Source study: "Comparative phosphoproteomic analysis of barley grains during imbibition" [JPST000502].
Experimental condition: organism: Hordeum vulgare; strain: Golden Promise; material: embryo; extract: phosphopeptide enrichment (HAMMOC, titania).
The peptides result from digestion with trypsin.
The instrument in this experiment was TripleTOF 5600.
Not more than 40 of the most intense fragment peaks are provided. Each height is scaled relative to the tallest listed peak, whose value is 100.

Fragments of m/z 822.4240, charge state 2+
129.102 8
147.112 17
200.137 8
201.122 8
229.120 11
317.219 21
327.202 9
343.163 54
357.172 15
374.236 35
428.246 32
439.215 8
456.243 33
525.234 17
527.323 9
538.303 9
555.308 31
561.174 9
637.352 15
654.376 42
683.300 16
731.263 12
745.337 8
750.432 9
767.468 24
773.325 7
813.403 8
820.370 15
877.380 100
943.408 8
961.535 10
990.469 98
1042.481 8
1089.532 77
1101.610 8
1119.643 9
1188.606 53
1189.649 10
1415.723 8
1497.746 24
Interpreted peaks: y1 = 147.112; y3 = 317.219; y4 = 374.236; y5 = 525.234; y7 = 683.300; y8 = 820.370; y9 = 877.380; y10 = 990.469; y11 = 1089.532; y12 = 1188.606; y14 = 1415.723; b2 = 229.120; b3 = 343.163; b4 = 456.243; b5 = 555.308; b6 = 654.376; b7 = 767.468; b9 = 961.535; b15 = 1497.746; y1-H2O = 129.102; b4-NH3 = 439.215; b6-NH3 = 637.352; b7-NH3 = 750.432; b11-H2O = 1101.610; a2 = 201.122; a4 = 428.246; internal NIV = 327.202
ID: VENIVVIGHSAC(triox)GGIK
Probability: 0.90
Not ruled out: none close
Mods: trioxidation on C12
Chemical formula: C69H118N20O24S
Calculated mass: 1642.8349 Da
Error: -0.9 ppm
Share of listed intensity explained: 87%
Bond coverage: 12 of 15
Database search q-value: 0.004